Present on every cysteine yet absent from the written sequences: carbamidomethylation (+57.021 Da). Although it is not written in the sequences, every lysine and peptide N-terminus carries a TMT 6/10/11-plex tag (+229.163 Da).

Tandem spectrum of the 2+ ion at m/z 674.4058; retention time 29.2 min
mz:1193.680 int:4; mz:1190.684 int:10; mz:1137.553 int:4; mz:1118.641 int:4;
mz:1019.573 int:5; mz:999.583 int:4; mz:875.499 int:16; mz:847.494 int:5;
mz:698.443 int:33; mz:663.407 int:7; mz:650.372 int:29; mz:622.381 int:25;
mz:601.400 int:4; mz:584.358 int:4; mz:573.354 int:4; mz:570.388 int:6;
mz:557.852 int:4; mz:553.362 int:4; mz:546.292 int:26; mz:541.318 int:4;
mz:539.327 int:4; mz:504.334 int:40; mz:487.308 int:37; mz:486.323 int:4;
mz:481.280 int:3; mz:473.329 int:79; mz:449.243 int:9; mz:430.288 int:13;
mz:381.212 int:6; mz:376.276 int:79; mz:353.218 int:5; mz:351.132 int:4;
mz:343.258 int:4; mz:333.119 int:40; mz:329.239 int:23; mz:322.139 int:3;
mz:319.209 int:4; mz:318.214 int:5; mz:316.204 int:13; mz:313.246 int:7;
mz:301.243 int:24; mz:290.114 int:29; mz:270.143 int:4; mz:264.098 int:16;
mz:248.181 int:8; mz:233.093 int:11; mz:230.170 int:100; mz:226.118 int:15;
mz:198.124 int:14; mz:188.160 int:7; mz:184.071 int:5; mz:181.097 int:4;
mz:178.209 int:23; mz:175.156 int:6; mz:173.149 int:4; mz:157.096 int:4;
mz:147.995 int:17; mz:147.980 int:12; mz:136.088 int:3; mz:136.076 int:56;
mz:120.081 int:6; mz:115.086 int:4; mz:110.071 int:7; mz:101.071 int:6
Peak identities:
m/z 376.276: y1 +K
m/z 473.329: y2 +P
m/z 698.443: y4 +PQ
m/z 1019.573: y7 +TGY
m/z 329.239: b1 +V
m/z 430.288: b2 +T
m/z 487.308: b3 +G
m/z 650.372: b4 +Y
m/z 584.358: y3-NH3
m/z 301.243: a1
m/z 622.381: a4
m/z 198.124: int PQ-CO
m/z 226.118: int PQ
m/z 322.139: int TGY
m/z 101.071: immonium Q
m/z 136.076: immonium Y
m/z 230.170: cleaved tag
Call: VTGYPQPK (prob. 99%)
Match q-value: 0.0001
Source protein: Titin (Ttn, A2ASS6)
Position in protein: 1870-1877
Taxon: Mus musculus
Observed mass: 1346.797 Da

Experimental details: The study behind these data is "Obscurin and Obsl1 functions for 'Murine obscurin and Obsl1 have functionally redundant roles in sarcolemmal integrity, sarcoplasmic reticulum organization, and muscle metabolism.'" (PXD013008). The sample is from Mus musculus. Digestion enzyme: trypsin. Acquired on LTQ Orbitrap Elite with HCD.